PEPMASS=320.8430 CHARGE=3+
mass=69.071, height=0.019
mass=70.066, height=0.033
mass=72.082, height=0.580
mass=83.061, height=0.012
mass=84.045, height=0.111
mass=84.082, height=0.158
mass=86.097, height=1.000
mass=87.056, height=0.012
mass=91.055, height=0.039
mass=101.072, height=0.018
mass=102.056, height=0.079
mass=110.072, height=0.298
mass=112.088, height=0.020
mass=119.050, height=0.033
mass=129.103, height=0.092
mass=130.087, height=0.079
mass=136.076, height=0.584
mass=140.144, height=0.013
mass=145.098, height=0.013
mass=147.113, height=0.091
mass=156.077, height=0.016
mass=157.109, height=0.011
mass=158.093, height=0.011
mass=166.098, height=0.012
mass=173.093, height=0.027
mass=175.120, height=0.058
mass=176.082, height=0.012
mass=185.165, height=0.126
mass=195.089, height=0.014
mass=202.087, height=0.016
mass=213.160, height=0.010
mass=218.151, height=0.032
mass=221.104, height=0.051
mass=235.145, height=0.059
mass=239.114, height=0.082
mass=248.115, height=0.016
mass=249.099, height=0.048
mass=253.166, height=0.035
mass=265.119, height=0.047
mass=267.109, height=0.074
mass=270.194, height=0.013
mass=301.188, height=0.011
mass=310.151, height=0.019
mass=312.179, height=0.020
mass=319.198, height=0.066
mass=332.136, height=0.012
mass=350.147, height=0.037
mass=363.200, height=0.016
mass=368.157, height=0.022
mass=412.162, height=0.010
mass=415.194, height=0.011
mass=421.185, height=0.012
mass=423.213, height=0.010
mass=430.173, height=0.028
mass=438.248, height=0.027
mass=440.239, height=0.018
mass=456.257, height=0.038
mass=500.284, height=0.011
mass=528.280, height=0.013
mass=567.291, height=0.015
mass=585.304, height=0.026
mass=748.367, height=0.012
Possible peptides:
- LVYEHTAK: very strong
Formula: C44H69N11O13
Calculated mass: 959.5076 Da
Precursor mass error: -0.5 ppm
Bond coverage: 6 of 7
Neutral mass: 959.507 Da
Order not fixed by the main ion series: L1-V2
Peak labels: 72.082 = immonium V | 84.045 = immonium E-H2O | 84.082 = immonium K-NH3 | 86.097 = immonium L/I | 102.056 = immonium E | 110.072 = immonium H | 129.103 = y1-H2O | 130.087 = y1-NH3 | 136.076 = immonium Y | 145.098 = TA-CO internal | 147.113 = y1 | 173.093 = TA internal | 185.165 = a2 | 213.160 = b2 | 218.151 = y2 | 221.104 = HT-H2O internal | 239.114 = HT internal | 249.099 = EH-H2O internal | 267.109 = EH internal | 301.188 = y3-H2O | 310.151 = HTA internal | 319.198 = y3 | 350.147 = EHT-H2O internal | 368.157 = EHT internal | 412.162 = YEH-H2O internal | 430.173 = YEH internal | 438.248 = y4-H2O | 456.257 = y4 | 567.291 = y5-H2O | 585.304 = y5 | 748.367 = y6

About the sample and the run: Protease for the digest: trypsin. The experiment used HCD for fragmentation.